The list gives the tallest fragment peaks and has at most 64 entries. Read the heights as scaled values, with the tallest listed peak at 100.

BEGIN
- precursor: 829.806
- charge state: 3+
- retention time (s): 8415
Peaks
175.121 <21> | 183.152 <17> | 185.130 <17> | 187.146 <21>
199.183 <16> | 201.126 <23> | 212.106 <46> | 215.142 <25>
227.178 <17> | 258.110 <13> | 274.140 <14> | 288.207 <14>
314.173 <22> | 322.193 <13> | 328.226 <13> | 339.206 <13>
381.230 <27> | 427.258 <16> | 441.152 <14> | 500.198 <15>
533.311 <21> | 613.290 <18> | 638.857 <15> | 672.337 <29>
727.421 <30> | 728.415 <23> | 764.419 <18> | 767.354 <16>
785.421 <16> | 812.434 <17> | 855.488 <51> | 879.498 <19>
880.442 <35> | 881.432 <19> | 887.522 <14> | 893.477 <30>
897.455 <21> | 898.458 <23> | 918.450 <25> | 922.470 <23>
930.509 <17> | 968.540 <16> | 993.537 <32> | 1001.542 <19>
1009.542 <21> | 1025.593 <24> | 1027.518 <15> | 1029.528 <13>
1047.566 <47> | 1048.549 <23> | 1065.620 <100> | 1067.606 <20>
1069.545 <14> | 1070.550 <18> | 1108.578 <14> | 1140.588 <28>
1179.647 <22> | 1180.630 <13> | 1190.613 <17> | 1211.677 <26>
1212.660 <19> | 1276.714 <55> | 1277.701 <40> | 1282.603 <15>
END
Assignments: 175.121 y(1) +R, 288.207 y(2) +L, 727.421 y(5) +YYL, 855.488 y(6) +Q, 1065.620 y(8) +PL, 533.311 y(8)^2+, 1179.647 y(9) +N, 1276.714 y(10) +P, 638.857 y(10)^2+, 185.130 b(2) +IA, 314.173 b(3) +E, 427.258 b(4) +I, 1025.593 b(9), 1211.677 b(10) +W, 339.206 internal PLQ
Match: IAEIIKEDLWPNPLQYYLLR (high)
PTMs: none | Molecular formula: C119H183N27O31 | Intensity explained: 30% | From protein: Testis-specific Y-encoded-like protein 1 (TSPYL1, Q9H0U9) | Position in protein: 392-411 | Taxon: Homo sapiens | Residues the ladder does not order: I1-A2, I5-L9, P13-L14, Y16-L18

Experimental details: Sample: Homo sapiens. Sample details: strain: HK-2; material: cells; treatment: sodium oxalate. The protease here was trypsin. For these measurements the instrument was Q Exactive and fragmentation was done by HCD.